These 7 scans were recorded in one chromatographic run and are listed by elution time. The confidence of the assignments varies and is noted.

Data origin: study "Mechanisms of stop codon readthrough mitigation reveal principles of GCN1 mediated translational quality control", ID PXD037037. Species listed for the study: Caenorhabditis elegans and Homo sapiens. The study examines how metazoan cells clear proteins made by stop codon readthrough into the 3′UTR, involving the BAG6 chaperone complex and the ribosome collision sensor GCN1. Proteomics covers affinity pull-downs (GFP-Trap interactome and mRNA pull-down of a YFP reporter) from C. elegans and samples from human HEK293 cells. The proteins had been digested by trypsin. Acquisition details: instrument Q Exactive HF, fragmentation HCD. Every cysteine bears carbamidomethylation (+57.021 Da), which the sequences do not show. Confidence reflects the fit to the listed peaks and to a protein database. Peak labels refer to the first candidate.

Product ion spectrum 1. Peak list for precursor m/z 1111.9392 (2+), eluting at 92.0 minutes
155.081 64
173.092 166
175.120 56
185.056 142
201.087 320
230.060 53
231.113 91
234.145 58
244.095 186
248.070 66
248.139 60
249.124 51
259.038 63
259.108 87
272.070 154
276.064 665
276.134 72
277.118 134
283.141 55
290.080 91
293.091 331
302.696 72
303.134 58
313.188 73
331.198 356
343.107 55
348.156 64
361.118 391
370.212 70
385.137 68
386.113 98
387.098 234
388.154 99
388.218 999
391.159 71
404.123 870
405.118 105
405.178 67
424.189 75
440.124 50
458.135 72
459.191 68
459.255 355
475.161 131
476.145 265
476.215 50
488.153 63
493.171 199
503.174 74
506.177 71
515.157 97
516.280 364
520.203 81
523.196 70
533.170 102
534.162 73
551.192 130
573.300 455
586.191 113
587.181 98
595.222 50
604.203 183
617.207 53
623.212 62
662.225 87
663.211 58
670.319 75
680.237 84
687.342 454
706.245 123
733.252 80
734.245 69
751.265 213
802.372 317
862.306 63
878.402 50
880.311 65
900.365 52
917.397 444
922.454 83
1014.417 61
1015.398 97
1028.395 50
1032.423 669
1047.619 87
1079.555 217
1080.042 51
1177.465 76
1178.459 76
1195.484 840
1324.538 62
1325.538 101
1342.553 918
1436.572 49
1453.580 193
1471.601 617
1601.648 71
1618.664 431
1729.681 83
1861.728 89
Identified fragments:
234.145 → y2
331.198 → y3
388.218 → y4
459.255 → y5
516.280 → y6
573.300 → y7
687.342 → y8
802.372 → y9
917.397 → y10
1032.423 → y11
1195.484 → y12
1342.553 → y13
1471.601 → y14
1618.664 → y15
201.087 → b2
361.118 → b3
476.145 → b4
604.203 → b5
751.265 → b6
880.311 → b7
313.188 → y3-H2O
370.212 → y4-H2O
670.319 → y8-NH3
900.365 → y10-NH3
1014.417 → y11-H2O
1015.398 → y11-NH3
1177.465 → y12-H2O
1178.459 → y12-NH3
1324.538 → y13-H2O
1325.538 → y13-NH3
1453.580 → y14-H2O
1601.648 → y15-NH3
1729.681 → y16-NH3
343.107 → b3-H2O
458.135 → b4-H2O
586.191 → b5-H2O
587.181 → b5-NH3
734.245 → b6-NH3
862.306 → b7-H2O
173.092 → a2
155.081 → internal GP
244.095 → internal DQ
248.070 → internal CD-CO
248.139 → internal QF-CO
249.124 → internal FE-CO
259.108 → internal FE-H2O
272.070 → internal EC-H2O
276.064 → internal CD
276.134 → internal QF
277.118 → internal FE
283.141 → internal GAGP
290.080 → internal EC
391.159 → internal DQF
404.123 → internal CDQ
405.178 → internal QFE
424.189 → internal FEF
520.203 → internal DQFE
551.192 → internal CDQF
Best hit: AECDQFEFYDDDNGGAGPSK as its M+1 isotope
Est. probability: 0.99
Also possible: n/a
Modified residues: only the fixed ones; Chemical formula: C93H128N24O38S; Calculated mass: 2220.8542 Da; Matched intensity: 78%; Taxon: Caenorhabditis elegans

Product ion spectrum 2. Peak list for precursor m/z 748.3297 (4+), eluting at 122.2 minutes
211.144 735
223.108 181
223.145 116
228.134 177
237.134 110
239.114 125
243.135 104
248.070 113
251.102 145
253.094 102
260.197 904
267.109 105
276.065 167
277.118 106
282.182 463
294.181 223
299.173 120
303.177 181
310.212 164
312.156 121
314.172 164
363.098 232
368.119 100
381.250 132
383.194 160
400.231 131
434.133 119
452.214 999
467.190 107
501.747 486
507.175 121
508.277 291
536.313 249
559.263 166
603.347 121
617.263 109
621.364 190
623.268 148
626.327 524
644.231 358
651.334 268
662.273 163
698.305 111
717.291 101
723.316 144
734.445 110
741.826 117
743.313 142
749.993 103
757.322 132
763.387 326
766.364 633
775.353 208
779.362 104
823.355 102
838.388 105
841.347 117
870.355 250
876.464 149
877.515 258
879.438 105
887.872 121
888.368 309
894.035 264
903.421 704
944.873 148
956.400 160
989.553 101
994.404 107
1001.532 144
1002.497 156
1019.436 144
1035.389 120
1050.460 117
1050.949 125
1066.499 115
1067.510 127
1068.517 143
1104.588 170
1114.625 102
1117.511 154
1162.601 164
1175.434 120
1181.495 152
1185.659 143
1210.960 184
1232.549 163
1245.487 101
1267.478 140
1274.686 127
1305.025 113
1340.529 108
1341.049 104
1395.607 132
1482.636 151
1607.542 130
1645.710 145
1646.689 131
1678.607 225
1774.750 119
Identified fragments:
260.197 → y2
536.313 → y4
651.334 → y5
766.364 → y6
903.421 → y7
452.214 → y7++
1002.497 → y8
501.747 → y8++
1117.511 → y9
559.263 → y9++
1232.549 → y10
1395.607 → y11
698.305 → y11++
1482.636 → y12
741.826 → y12++
1645.710 → y13
823.355 → y13++
1774.750 → y14
887.872 → y14++
956.400 → y15++
1050.460 → y17++
1181.495 → y19++
841.347 → y20+++
1305.025 → y21++
870.355 → y21+++
1340.529 → y22++
894.035 → y22+++
310.212 → b3
381.250 → b4
994.404 → b17++
282.182 → internal PIA
363.098 → internal SCD
368.119 → internal HDD
434.133 → internal ASCD
467.190 → internal DDVH
507.175 → internal DDFE
888.368 → y14++ isotope
Best hit: VPIASCDFSTHEYSYDDVHDDFELK as its M+1 isotope
Est. probability: 0.99
Also possible: n/a
Modified residues: only the fixed ones; Chemical formula: C132H185N31O47S; Calculated mass: 2988.2760 Da; Matched intensity: 47%; Taxon: Caenorhabditis elegans

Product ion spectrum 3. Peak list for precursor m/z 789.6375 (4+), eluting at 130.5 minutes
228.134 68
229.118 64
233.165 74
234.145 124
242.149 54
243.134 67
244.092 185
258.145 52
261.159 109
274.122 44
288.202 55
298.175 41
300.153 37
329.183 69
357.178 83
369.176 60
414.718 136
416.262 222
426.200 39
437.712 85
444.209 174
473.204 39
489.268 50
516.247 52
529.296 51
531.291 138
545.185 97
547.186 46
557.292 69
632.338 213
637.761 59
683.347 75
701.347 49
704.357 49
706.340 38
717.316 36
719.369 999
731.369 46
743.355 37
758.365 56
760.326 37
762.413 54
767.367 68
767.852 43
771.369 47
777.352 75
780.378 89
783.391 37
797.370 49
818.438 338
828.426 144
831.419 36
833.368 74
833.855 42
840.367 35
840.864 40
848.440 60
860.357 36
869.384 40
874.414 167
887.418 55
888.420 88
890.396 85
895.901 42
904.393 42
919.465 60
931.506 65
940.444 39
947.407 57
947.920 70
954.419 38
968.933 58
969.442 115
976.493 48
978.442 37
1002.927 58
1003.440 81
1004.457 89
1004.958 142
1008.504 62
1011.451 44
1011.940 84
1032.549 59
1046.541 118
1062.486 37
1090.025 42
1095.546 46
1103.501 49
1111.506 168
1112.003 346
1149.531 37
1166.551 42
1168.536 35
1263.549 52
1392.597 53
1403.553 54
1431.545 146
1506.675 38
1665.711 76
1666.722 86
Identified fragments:
288.202 → y2
416.262 → y3
531.291 → y4
632.338 → y5
719.369 → y6
818.438 → y7
931.506 → y8
1046.541 → y9
329.183 → b3
444.209 → b4
557.292 → b5
717.316 → b6
968.933 → b18++
1004.457 → b19++
1111.506 → b21++
701.347 → y6-H2O
426.200 → b4-H2O
529.296 → a5
242.149 → internal AAV
274.122 → internal MAA
357.178 → internal LQD
516.247 → internal ICIE
969.442 → b18++ isotope
1004.958 → b19++ isotope
1112.003 → b21++ isotope
Best hit: SLQDICIENSAGHHATMAAVDLVSTDQIR as its M+3 isotope
Est. probability: 0.99
Also possible: n/a
Modified residues: only the fixed ones; Chemical formula: C130H214N40O47S2; Calculated mass: 3151.5026 Da; Matched intensity: 45%; Taxon: Caenorhabditis elegans

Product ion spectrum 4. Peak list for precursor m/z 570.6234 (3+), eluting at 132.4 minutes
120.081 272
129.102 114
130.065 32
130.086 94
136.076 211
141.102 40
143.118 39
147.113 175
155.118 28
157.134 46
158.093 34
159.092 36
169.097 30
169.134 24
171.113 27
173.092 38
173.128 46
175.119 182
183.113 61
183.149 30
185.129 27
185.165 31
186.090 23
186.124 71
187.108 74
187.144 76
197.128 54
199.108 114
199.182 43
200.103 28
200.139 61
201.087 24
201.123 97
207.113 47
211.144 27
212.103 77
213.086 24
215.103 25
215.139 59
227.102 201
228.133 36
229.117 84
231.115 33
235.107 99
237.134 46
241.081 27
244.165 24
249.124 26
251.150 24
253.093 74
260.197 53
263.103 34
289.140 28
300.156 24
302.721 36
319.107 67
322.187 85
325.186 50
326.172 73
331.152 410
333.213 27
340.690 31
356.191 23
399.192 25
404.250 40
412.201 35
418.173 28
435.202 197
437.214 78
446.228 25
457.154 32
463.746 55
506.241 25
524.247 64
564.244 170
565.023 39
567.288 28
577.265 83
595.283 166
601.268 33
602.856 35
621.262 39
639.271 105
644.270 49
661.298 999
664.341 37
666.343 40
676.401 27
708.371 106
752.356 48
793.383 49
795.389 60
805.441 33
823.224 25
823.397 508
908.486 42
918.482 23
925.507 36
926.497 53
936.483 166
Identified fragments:
435.202 → y3
564.244 → y4
661.298 → y5
331.152 → y5++
185.129 → b2
322.187 → b3
437.214 → b4
524.247 → b5
595.283 → b6
708.371 → b7
823.397 → b8
412.201 → b8++
936.483 → b9
158.093 → y1-H2O
319.107 → y2-NH3
418.173 → y3-NH3
644.270 → y5-NH3
506.241 → b5-H2O
289.140 → b6-H2O++
157.134 → a2
567.288 → a6
908.486 → a9
183.149 → internal IP-CO
199.108 → internal PE-CO
201.123 → internal LD-CO
211.144 → internal IP
227.102 → internal PE
229.117 → internal LD
251.150 → internal LH
253.093 → internal HD
300.156 → internal ALD
326.172 → internal PEV
Best hit: ALHDSALDLIPEVCR[+0.9840]
Est. probability: 0.25
Also possible: n/a

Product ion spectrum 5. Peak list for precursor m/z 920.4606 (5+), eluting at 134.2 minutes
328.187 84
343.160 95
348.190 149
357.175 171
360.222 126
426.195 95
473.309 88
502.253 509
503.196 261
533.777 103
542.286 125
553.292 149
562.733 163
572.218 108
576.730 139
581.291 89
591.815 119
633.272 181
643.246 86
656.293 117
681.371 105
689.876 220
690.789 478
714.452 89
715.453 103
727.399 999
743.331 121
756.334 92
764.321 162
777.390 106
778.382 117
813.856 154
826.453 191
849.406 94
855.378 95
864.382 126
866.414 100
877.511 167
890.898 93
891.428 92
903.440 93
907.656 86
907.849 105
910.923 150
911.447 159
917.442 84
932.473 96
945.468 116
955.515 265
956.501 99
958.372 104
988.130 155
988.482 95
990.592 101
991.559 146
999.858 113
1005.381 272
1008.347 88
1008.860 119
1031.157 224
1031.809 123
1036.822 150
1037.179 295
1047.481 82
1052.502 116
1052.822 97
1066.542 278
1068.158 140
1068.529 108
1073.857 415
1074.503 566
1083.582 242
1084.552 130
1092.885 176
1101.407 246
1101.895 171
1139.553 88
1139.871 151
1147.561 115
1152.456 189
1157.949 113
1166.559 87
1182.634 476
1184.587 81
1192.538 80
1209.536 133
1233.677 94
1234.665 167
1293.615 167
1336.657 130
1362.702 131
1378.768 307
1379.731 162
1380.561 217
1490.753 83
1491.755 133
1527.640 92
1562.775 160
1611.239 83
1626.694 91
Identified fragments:
502.253 → y4
727.399 → y6
826.453 → y7
955.515 → y8
1083.582 → y9
542.286 → y9++
1182.634 → y10
591.815 → y10++
1378.768 → y12
689.876 → y12++
932.473 → y16++
656.293 → b6
743.331 → b7
1005.381 → b9
503.196 → b9++
1152.456 → b10
576.730 → b10++
633.272 → b11++
1380.561 → b12
690.789 → b12++
1527.640 → b13
764.321 → b13++
1626.694 → b14
813.856 → b14++
864.382 → b15++
988.130 → b26+++
1031.157 → b27+++
1073.857 → b28+++
1066.542 → y9-NH3
533.777 → y9-NH3++
681.371 → y12-NH3++
855.378 → b15-H2O++
890.898 → b16-H2O++
328.187 → internal VVE
348.190 → internal FVT
357.175 → internal EQV
553.292 → internal PEQVV
581.291 → internal PEKPE
Best hit: RPTADDSM[+15.9949]DFLDFVTAKPEKPEQVVEEQPVVQEVPKPEEK as its M+1 isotope
Est. probability: 0.85
Also possible: n/a
Modified residues: oxidation on M8; Chemical formula: C202H318N50O70S; Calculated mass: 4596.2582 Da; Matched intensity: 51%; Taxon: Caenorhabditis elegans

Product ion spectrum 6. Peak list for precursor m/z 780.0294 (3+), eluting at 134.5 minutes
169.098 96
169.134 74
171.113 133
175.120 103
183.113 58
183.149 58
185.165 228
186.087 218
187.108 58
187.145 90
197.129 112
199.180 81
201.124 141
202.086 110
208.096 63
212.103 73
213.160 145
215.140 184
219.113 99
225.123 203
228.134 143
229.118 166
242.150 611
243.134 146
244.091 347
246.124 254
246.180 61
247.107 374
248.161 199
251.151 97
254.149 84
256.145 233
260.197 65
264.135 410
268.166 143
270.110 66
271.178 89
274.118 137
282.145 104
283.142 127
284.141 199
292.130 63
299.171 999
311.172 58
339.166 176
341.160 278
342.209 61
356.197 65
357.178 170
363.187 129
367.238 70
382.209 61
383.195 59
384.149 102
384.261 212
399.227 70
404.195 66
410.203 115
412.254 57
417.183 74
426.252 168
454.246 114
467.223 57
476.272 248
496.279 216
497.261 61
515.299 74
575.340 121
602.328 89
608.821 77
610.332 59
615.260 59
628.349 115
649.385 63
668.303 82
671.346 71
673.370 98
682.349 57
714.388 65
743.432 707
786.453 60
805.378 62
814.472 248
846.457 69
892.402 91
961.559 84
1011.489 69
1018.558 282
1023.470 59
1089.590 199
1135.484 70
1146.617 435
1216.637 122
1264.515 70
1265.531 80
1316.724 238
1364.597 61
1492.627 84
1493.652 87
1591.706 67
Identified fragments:
246.180 → y2
197.129 → y3++
668.303 → y5
805.378 → y6
892.402 → y7
1135.484 → y9
1264.515 → y10
1492.627 → y12
1591.706 → y13
292.130 → b2
246.124 → y4-NH3++
274.118 → b2-H2O
615.260 → b5-NH3
264.135 → a2
Best hit: QYPWGIVEVENESHCDFVK as its M+2 isotope
Est. probability: 0.90
Also possible: n/a
Modified residues: only the fixed ones; Chemical formula: C105H150N26O33S; Calculated mass: 2335.0579 Da; Matched intensity: 11%; Taxon: Caenorhabditis elegans

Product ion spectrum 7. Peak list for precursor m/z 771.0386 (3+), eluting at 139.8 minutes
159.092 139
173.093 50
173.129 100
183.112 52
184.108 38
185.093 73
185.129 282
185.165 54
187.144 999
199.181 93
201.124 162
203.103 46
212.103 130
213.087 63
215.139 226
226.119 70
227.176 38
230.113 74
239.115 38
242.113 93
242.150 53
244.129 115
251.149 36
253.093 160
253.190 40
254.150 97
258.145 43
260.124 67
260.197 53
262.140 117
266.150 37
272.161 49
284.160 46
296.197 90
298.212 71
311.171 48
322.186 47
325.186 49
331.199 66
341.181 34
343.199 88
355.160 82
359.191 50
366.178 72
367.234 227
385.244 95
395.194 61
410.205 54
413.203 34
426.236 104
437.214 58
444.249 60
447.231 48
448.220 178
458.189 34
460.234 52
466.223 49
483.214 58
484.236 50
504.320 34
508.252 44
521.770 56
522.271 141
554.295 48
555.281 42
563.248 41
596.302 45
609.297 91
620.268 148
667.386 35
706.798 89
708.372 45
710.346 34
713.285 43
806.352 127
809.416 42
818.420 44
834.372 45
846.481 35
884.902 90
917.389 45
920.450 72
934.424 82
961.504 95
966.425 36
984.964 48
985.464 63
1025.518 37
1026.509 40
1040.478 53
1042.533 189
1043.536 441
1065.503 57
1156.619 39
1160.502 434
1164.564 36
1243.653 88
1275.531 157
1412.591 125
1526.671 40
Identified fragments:
262.140 → y2
448.220 → y3
563.248 → y4
620.268 → y5
806.352 → y6
1160.502 → y9
1275.531 → y10
1412.591 → y11
706.798 → y11++
834.372 → y14++
884.902 → y15++
984.964 → y17++
215.139 → b2
343.199 → b3
444.249 → b4
244.129 → y2-H2O
917.389 → y7-NH3
1040.478 → y18-NH3++
325.186 → b3-H2O
426.236 → b4-H2O
187.144 → a2
254.150 → internal VTA-H2O
272.161 → internal VTA
322.186 → internal ALH
355.160 → internal PEQ
366.178 → internal LHD
437.214 → internal ALHD
159.092 → imm W
985.464 → y17++ isotope
Best hit: TLQTVTAALHDPEQWGDWDK
Est. probability: 0.99
Also possible: n/a
Modified residues: none; Chemical formula: C103H151N27O34; Calculated mass: 2310.0917 Da; Matched intensity: 43%; Taxon: Caenorhabditis elegans